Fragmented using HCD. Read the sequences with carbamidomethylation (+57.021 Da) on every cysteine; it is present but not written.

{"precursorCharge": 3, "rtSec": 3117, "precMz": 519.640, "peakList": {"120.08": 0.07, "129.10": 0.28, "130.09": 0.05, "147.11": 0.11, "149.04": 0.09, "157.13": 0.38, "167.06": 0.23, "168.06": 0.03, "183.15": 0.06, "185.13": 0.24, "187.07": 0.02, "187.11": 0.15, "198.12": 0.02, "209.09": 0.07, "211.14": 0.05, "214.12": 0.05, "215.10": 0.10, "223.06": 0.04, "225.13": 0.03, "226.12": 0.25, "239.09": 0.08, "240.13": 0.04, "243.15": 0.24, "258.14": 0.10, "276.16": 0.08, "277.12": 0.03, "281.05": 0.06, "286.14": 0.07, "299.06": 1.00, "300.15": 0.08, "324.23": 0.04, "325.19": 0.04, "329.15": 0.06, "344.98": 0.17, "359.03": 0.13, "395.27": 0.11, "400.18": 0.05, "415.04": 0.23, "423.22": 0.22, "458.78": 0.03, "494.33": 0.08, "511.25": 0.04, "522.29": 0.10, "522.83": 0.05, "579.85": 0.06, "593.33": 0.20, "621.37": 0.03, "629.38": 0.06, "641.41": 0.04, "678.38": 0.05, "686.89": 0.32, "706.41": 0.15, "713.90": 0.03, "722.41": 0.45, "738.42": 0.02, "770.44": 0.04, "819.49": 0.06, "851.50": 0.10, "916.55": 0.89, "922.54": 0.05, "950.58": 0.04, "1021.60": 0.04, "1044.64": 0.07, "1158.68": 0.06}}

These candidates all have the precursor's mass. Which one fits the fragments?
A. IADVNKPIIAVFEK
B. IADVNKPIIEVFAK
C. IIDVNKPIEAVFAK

The answer is A, IADVNKPIIAVFEK. Match counts for b and y ions: 20 for A, 17 for B and 2 for C.

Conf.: secure, 99%
Assigned peaks: [(120.08, "immonium F"), (129.10, "y1-18"), (130.09, "y1-17"), (147.11, "y1"), (157.13, "a2"), (183.15, "int(PI-28)"), (185.13, "b2"), (187.07, "int(AD)"), (187.11, "int(DV-28)"), (211.14, "int(PI)"), (214.12, "int(VN)"), (215.10, "int(DV)"), (243.15, "int(NK)"), (258.14, "y2-18"), (276.16, "y2"), (277.12, "int(FE)"), (286.14, "int(ADV)"), (300.15, "b3"), (324.23, "int(PII)"), (329.15, "int(DVN)"), (395.27, "int(PIIA)"), (400.18, "int(ADVN)"), (423.22, "y3"), (458.78, "y8^2"), (494.33, "int(PIIAV)"), (522.29, "y4"), (522.83, "y9^2"), (579.85, "y10^2"), (593.33, "y5"), (629.38, "y11^2"), (641.41, "int(PIIAVF)"), (678.38, "y12-17^2"), (686.89, "y12^2"), (706.41, "y6"), (713.90, "y13-17^2"), (722.41, "y13^2"), (738.42, "b7"), (819.49, "y7"), (851.50, "b8"), (916.55, "y8"), (1044.64, "y9"), (1158.68, "y10")]